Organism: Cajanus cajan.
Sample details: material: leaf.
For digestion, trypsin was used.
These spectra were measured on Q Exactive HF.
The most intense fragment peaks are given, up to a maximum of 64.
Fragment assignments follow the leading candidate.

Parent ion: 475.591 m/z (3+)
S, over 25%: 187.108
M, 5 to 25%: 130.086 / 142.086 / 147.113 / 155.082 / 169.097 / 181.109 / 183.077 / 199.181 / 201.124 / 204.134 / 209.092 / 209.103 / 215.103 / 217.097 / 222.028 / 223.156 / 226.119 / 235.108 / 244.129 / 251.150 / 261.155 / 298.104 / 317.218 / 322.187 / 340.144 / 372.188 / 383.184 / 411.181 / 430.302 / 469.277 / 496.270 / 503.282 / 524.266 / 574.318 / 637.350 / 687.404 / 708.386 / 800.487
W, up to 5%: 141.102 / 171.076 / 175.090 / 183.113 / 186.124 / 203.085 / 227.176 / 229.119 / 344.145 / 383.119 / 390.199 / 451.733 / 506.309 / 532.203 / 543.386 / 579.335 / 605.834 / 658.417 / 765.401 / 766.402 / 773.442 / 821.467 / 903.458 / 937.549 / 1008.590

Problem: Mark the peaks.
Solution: y1 (147.113) | y2 (261.155) | y3 (390.199) | y4 (503.282) | y5 (574.318) | y6 (687.404) | y7 (800.487) | y8 (937.549) | y8²⁺ (469.277) | y9 (1008.590) | y11²⁺ (605.834) | b2 (215.103) | y1-NH3 (130.086) | y2-NH3 (244.129) | y3-H2O (372.188) | a2 (187.108) | int AHI (322.187) | int MAH (340.144) | int AMAH (411.181)

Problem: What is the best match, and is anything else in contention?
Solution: DVAMAHILALENK
Conf.: 0.99